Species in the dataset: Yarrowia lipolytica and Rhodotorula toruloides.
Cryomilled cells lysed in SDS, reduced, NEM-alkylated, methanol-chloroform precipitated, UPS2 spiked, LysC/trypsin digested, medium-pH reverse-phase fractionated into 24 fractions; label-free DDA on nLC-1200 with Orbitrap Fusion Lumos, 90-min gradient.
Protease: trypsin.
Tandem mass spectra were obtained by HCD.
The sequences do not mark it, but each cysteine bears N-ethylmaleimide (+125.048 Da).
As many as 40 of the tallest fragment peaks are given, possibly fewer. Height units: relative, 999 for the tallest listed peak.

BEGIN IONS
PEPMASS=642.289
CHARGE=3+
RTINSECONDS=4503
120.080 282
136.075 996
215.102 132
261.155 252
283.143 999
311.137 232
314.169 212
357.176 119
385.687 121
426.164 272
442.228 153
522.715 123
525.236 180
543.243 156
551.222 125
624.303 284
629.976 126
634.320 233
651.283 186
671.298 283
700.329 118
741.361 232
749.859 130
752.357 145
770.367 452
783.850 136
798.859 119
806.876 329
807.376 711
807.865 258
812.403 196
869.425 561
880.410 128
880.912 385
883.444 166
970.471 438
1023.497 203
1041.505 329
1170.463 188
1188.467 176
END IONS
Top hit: YFDVVISGPDSSPFEGGK and an aluminium ion in place of three protons (+23.958 Da), position not fixed by the fragments
Match confidence: highly likely, 90%
Alternatives: nothing close
Precursor neutral mass: 1923.845 Da
Ion assignments:
  120.080 F immonium
  136.075 Y immonium
  215.102 int(DV)
  261.155 y3
  283.143 a2
  311.137 b2
  314.169 int(DVV)
  426.164 b3
  522.715 y10++
  525.236 b4
  551.222 y11++
  624.303 b5
  634.320 y6
  651.283 y13++
  798.859 y16-H2O++
  807.865 y16++
  1170.463 y12-H2O
  1188.467 y12